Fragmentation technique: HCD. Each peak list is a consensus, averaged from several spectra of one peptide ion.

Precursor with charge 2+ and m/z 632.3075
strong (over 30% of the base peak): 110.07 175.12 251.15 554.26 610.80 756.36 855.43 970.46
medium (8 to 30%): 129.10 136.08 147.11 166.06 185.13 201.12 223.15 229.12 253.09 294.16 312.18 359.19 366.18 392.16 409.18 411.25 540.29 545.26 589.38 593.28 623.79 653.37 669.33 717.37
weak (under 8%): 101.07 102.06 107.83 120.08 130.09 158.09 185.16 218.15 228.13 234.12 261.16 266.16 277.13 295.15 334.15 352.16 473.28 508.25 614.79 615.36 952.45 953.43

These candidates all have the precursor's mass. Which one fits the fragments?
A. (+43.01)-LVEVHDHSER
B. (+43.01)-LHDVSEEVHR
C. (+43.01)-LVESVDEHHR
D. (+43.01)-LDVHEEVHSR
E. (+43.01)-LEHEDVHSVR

(+43.01)-LHDVSEEVHR, listed as B. Compare the matched b and y ions: 3 for A, 14 for B, 5 for C, 5 for D and 4 for E.

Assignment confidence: high, 99%
Fragment matches: 970.46 [y8], 554.26 [y9 2+], 110.07 [imm(H)], 756.36 [y6], 855.43 [y7], 175.12 [y1], 129.10 [a1], 409.18 [b3], 294.16 [b2], 253.09 [internal HD], 623.79 [p-NH3 2+], 366.18 [internal EVH], 201.12 [internal EV-CO], 545.26 [b9 2+], 669.33 [y5], 540.29 [y4], 411.25 [y3], 229.12 [internal EV], 312.18 [y2], 953.43 [y8-NH3], 508.25 [b4], 952.45 [b8], 352.16 [internal HDV], 102.06 [imm(E)], 266.16 [a2], 158.09 [y1-NH3], 295.15 [y2-NH3]